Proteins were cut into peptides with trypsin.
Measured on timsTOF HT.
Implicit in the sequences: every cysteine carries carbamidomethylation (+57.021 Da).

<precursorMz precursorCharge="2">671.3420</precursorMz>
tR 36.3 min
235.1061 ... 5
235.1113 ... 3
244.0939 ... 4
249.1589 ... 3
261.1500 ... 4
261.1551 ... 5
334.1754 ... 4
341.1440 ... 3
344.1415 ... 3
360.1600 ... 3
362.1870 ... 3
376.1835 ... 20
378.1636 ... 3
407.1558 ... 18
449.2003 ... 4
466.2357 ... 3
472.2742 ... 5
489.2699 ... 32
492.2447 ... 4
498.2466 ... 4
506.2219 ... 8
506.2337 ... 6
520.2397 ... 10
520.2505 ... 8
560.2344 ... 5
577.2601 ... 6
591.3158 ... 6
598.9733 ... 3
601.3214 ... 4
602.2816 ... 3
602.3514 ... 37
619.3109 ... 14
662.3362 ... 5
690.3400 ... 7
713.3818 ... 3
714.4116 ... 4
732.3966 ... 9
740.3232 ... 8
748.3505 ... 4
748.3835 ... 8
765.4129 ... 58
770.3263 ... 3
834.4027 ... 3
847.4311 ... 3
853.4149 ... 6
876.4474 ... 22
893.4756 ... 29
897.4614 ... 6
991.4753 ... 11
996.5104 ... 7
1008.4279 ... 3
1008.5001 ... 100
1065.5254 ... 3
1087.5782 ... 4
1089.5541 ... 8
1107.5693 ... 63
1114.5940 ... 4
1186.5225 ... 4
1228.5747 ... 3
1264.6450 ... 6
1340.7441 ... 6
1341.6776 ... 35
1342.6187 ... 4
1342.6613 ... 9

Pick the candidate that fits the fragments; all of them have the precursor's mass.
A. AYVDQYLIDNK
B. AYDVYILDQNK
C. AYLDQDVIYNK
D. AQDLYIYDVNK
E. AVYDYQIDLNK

A
Matched b and y ions stand at 14 for A, 5 for B, 3 for C, 1 for D and 9 for E.

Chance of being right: 0.99
Fragment annotation:
b2 235.1061
internal DQ 244.0939
y2 261.1551
b3 334.1754
y3 376.1835
internal YVD 378.1636
internal DQY 407.1558
b4 449.2003
y4 489.2699
internal YVDQ 506.2219
internal DQYL 520.2397
b5-NH3 560.2344
b5 577.2601
y5 602.3514
precursor-H2O++ 662.3362
b6 740.3232
y6-NH3 748.3835
y6 765.4129
b7 853.4149
y7-NH3 876.4474
y7 893.4756
y8-NH3 991.4753
y8 1008.5001
y9-H2O 1089.5541
y9 1107.5693